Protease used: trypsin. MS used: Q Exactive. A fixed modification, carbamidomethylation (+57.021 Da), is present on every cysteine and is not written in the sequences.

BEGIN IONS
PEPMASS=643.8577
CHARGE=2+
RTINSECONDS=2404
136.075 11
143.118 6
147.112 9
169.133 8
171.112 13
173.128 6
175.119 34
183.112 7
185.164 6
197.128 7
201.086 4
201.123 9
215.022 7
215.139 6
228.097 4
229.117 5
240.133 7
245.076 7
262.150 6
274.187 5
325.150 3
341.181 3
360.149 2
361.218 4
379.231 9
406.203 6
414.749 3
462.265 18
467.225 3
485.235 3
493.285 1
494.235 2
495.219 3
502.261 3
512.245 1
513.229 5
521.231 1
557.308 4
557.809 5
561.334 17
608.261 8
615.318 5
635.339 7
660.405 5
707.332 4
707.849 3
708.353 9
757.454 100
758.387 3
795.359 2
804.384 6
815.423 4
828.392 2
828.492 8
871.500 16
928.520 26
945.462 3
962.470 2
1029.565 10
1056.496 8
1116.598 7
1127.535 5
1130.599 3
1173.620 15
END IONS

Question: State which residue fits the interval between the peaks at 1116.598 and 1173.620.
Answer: The separation is 57.022, consistent with glycine (G) at residue mass 57.021.

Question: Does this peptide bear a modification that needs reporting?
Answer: Negative.

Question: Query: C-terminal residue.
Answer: Arginine, written R.

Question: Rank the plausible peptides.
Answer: IGSTGNPVVTVSR (99%)

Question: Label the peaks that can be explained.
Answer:
* 175.119 = y1
* 262.150 = y2
* 361.218 = y3
* 462.265 = y4
* 561.334 = y5
* 660.405 = y6
* 757.454 = y7
* 379.231 = y7++
* 871.500 = y8
* 928.520 = y9
* 1029.565 = y10
* 1116.598 = y11
* 1173.620 = y12
* 171.112 = b2
* 240.133 = b3-H2O
* 341.181 = b4-H2O
* 512.245 = b6-H2O
* 513.229 = b6-NH3
* 143.118 = a2
* 635.339 = parent-NH3++
* 169.133 = internal-PV-CO
* 173.128 = internal-VT-CO
* 183.112 = internal-VT-H2O
* 197.128 = internal-PV
* 201.123 = internal-VT
* 360.149 = internal-STGN

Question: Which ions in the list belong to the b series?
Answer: b2.